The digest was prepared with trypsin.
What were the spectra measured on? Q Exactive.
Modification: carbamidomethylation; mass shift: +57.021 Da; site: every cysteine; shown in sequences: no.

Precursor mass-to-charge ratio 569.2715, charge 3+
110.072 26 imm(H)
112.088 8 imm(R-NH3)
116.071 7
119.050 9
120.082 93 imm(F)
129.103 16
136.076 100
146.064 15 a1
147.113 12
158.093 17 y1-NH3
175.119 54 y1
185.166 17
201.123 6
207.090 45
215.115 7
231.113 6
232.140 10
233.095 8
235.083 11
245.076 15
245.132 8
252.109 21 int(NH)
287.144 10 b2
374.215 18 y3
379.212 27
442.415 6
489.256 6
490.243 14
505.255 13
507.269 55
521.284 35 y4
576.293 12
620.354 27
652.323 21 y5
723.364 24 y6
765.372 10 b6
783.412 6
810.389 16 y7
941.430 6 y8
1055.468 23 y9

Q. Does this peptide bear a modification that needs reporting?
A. Yes, it is modified: acetylation on the N-terminus.

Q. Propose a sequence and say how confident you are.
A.
#1 [Acetyl]-MIINHNMSAMFAQR (0.99)

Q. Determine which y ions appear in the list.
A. y1, y3, y4, y5, y6, y7, y8 and y9.

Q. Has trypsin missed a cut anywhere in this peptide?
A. No missed sites.

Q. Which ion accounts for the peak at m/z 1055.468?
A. Peak m/z 1055.468 -> y9: the last 9 residues (NMSAMFAQR), charge 1+.